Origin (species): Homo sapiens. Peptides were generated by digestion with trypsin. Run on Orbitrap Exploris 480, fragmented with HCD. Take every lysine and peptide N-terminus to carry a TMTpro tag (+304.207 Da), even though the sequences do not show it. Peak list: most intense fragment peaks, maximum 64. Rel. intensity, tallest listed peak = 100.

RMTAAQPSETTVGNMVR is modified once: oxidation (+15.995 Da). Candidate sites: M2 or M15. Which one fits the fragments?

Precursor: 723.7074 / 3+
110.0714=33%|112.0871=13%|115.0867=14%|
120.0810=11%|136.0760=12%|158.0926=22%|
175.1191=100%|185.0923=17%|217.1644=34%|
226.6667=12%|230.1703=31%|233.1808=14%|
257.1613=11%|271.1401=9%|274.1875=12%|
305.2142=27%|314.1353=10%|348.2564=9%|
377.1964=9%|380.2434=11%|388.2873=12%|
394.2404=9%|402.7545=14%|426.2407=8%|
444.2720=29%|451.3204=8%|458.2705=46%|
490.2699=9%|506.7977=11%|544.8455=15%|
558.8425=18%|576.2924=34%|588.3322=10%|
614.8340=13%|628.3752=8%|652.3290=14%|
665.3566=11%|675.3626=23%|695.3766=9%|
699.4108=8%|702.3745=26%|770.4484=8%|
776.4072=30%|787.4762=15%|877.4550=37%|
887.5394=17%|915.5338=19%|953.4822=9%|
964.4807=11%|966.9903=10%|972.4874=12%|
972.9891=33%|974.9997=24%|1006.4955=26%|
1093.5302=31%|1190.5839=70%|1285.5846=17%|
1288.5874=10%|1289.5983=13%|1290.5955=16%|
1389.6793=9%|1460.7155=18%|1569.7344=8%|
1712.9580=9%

Take y5 at 576.2924, y8 at 877.4550 and y11 at 1190.5839: this evidence fits M2 and not M15. Assigned site M2: RM(+15.99)TAAQPSETTVGNMVR.

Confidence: 99%
Ion assignments: {"175.1191": "y1", "274.1875": "y2", "576.2924": "y5", "675.3626": "y6", "776.4072": "y7", "877.4550": "y8", "1006.4955": "y9", "1093.5302": "y10", "1190.5839": "y11", "1389.6793": "y13", "1460.7155": "y14", "426.2407": "b5++", "490.2699": "b6++", "158.0926": "y1-NH3", "257.1613": "y2-NH3", "787.4762": "b5-CH4SO", "915.5338": "b6-CH4SO", "702.3745": "precursor-CH4SO+++", "271.1401": "int. AAQ", "314.1353": "int. PSE", "112.0871": "immonium R-NH3", "305.2142": "whole tag"}